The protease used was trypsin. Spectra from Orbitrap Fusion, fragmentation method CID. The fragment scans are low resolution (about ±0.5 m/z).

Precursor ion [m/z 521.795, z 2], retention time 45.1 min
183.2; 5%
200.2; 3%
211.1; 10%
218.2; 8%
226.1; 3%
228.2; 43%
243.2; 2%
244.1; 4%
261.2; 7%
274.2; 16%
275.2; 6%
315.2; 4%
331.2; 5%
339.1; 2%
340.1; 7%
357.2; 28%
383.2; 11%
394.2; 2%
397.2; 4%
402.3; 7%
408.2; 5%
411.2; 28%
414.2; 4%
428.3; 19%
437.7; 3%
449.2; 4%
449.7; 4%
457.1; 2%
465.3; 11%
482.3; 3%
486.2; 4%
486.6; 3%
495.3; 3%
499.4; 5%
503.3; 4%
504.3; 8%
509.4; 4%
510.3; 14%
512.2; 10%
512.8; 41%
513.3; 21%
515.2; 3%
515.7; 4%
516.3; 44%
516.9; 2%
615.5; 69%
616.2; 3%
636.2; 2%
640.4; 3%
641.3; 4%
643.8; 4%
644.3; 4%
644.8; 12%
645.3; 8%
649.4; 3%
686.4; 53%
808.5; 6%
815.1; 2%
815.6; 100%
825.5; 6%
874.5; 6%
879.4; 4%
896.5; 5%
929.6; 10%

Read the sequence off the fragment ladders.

Precursor record: m/z 521.795 | charge 2+ | neutral mass 1041.575 Da.

y series (read from the C-terminus; start 19.018, water plus a proton):
y2 218.2: +199.2 = a mass that would fit A + K/Q
y3 331.2: +113.0 = L/I
y4 402.3: +71.1 = A
y5 516.3: +114.0 = N
y6 615.5: +99.2 = V
y7 686.4: +70.9 = A
y8 815.6: +129.2 = E
y9 929.6: +114.0 = N
Remaining mass between the last y ion and MH+: 113.0 = L/I

b series, reading in from the N-terminus, initial value a proton (1.007):
b2 228.2: +227.2 = a mass that would fit A + R, or K/Q + V, or L/I + N
b3 357.2: +129.0 = E
b4 428.3: +71.1 = A
b6 641.3: +213.0 = a mass that would fit G + R, or N + V
b8 825.5: +184.2 = a mass that would fit A + L/I, or P + S
b9 896.5: +71.0 = A
From the final b ion to the whole peptide (MH+ minus water): 128.1 = K/Q

The match is LNEAVNALAK (calculated mass 1041.582 Da). The ladders do not distinguish L from I or K from Q.

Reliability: 0.99
Assignments:
- y_2+, 218.2
- y_3+, 331.2
- y_4+, 402.3
- y_5+, 516.3
- y_6+, 615.5
- y_7+, 686.4
- y_8+, 815.6
- y_9+, 929.6
- y_9++, 465.3
- b_2+, 228.2
- b_3+, 357.2
- b_4+, 428.3
- b_6+, 641.3
- b_8+, 825.5
- b_9+, 896.5
- b_2-NH3+, 211.1
- b_3-H2O+, 339.1
- b_3-NH3+, 340.1
- b_4-NH3+, 411.2
- b_5-NH3+, 510.3
- b_8-NH3+, 808.5
- b_9-NH3+, 879.4
- p-H2O++, 512.8